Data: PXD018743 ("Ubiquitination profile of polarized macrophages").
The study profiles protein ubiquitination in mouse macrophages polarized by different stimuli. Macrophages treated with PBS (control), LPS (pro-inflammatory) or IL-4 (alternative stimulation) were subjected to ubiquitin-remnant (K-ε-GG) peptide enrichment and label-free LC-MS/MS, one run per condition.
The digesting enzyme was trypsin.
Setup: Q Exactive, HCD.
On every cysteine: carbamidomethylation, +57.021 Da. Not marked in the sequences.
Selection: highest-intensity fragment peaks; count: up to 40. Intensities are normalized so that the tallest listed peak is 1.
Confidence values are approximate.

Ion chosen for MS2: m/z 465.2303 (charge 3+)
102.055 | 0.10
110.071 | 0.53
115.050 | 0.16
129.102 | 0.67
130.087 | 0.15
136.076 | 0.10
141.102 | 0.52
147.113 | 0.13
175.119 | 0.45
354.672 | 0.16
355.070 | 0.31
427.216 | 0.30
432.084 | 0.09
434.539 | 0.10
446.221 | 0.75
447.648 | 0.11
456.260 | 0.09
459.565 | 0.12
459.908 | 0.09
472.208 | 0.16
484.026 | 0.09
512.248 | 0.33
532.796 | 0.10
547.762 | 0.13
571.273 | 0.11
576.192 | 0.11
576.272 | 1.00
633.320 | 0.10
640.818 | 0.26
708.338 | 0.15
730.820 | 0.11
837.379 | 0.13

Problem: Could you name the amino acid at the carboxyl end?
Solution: R = arginine.

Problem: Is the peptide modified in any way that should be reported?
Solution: Modified: yes (a diglycine remnant of ubiquitin on K1).

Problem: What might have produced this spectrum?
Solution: K[GG]GASVEHVCHR
Est. probability: 0.99

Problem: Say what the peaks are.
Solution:
immonium E 102.055
immonium H 110.071
y1 175.119
y5++ 354.672
y3 472.208
y8++ 512.248
y9++ 547.762
y4 571.273
y10++ 576.272
y5 708.338
y6 837.379

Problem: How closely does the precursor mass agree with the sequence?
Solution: Against the calculated m/z of 465.2300, the error is +0.7 ppm.

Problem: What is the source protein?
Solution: Developmentally-regulated GTP-binding protein 2 (Drg2, Q9QXB9), residues 311 to 321.

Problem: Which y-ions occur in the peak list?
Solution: y1, y3, y4, y5, y6, y8, y9 and y10.

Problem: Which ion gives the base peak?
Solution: m/z 576.272 is due to y10++, that is, the last 10 residues (GASVEHVCHR), charge 2+.